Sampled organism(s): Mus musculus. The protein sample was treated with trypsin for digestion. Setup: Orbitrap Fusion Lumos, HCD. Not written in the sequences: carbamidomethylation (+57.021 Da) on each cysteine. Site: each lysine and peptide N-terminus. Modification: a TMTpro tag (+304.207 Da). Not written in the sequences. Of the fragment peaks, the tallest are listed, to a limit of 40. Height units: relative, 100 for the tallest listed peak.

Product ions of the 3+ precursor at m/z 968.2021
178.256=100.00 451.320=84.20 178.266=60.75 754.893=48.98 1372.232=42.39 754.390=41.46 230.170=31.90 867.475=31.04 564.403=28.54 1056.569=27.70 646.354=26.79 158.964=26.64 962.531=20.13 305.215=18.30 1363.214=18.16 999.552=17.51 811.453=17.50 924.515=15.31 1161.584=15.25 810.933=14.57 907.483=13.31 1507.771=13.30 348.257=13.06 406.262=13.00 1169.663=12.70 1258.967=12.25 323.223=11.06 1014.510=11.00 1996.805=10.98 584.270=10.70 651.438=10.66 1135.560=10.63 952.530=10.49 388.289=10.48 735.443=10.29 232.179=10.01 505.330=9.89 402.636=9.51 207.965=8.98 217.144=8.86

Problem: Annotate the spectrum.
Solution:
mz,ion
451.320,y1
564.403,y2
651.438,y3
999.552,y6
1056.569,y7
1169.663,y8
406.262,b1
505.330,b2
735.443,b4
907.483,b6
646.354,b9 2+
1507.771,b11
754.390,b11 2+
810.933,b12 2+
867.475,b13 2+
952.530,b15 2+
1161.584,b19-NH3 2+
962.531,precursor-NH3 3+
305.215,cleaved tag
754.893,b11 2+ isotope

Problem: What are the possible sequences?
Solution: TVMVGDRLDTDILLGSTCSLK, probability 99%

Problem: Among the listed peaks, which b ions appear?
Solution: b1, b2, b4, b6, b9, b11, b12, b13 and b15.

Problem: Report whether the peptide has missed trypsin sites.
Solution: 1; cleavage was missed after R7.